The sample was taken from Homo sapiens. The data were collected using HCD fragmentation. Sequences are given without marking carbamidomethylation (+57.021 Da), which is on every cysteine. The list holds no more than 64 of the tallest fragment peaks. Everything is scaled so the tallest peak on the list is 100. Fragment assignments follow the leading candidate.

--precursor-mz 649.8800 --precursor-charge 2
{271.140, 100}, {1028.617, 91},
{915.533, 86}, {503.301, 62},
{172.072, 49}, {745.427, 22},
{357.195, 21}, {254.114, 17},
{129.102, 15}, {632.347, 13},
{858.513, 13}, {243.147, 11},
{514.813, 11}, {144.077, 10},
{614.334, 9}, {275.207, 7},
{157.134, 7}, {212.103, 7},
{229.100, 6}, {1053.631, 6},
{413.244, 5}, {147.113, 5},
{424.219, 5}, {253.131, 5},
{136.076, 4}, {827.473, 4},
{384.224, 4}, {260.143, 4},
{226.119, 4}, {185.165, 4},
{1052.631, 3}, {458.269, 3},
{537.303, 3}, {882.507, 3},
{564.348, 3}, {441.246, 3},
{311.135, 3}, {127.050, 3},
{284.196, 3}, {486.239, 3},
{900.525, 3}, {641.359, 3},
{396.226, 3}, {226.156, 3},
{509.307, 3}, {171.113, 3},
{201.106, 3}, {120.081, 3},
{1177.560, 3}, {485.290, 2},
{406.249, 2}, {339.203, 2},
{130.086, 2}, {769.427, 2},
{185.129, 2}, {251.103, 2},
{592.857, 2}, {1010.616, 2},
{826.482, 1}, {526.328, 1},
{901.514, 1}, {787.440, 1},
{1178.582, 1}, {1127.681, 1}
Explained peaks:
y1 +K 147.11
y2 +K 275.21
y3 +M 406.25
y4 +P 503.30
y5 +E 632.35
y6 +L 745.43
y7 +L 858.51
y8 +G 915.53
y8(2+) 458.27
y9 +I 1028.62
y9(2+) 514.81
y10 +V 1127.68
y10(2+) 564.35
y11(2+) +G 592.86
b2 +NG 172.07
b3 +V 271.14
b4 +I 384.22
b5 +G 441.25
y1-18 129.10
y1-17 130.09
y4-18 485.29
y5-18 614.33
y9-18 1010.62
b3-18 253.13
b3-17 254.11
b5-17 424.22
b6-17 537.30
a2 144.08
a3 243.15
p-17(2+) 641.36
internal IG 171.11
internal PM-28 201.11
internal PM 229.10
internal MK 260.14
internal IGL 284.20
internal PMK 357.20
internal EPMK 486.24
Candidates, best first: {"NGVIGLLEPMKK": 0.99}
Precursor error: +2.0 ppm | Intensity explained: 88% | Bonds covered: 11 of 11 | From protein: Regulator of chromosome condensation (RCC1, P18754) | Position in protein: 150-161 | Precursor neutral mass: 1297.745 Da | Order not shown by the fragments: none